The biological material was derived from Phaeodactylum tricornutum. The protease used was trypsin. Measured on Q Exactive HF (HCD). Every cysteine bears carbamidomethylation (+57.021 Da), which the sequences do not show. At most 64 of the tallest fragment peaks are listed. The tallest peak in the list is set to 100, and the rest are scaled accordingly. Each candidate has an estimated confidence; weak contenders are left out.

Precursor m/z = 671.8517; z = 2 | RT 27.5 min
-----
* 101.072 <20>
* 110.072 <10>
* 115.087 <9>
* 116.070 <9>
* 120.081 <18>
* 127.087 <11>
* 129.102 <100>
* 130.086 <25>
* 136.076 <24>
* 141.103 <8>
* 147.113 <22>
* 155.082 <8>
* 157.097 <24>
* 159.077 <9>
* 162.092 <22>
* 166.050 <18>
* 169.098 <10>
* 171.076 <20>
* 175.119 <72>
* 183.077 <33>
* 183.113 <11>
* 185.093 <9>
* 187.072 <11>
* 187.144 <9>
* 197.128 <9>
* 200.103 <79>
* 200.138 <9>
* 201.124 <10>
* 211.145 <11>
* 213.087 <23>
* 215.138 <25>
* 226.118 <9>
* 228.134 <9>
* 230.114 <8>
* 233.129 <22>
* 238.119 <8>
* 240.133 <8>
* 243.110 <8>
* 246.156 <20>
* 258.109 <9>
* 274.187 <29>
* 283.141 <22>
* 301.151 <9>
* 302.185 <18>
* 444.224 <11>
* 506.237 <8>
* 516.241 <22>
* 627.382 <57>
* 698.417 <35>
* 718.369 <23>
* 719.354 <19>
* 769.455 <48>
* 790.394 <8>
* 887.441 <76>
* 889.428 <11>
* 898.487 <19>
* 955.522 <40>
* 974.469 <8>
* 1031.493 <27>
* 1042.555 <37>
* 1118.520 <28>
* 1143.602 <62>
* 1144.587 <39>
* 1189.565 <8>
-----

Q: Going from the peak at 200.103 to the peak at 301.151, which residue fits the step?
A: For a gap of 101.048, the match is threonine (T), with residue mass 101.048.

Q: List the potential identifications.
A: AQTSGEAAPILER
P(correct): 0.99

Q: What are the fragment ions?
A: y1 = 175.12, y5 = 627.38, y6 = 698.42, y7 = 769.46, y8 = 898.49, y9 = 955.52, y10 = 1042.56, y11 = 1143.60, b2 = 200.10, b3 = 301.15, b2-NH3 = 183.08, b3-H2O = 283.14, internal AAP = 240.13, internal GEA = 258.11, imm. Q = 101.07

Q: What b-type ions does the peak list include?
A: b2 and b3.

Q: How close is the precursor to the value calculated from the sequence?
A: From the calculated m/z, 671.8517, an error of 0.0 ppm follows.

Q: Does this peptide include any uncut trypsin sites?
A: No, none.

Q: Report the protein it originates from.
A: CHORD domain-containing protein (PTTT1_LOCUS38897, A0A8J9TTU7), residues 226 to 238.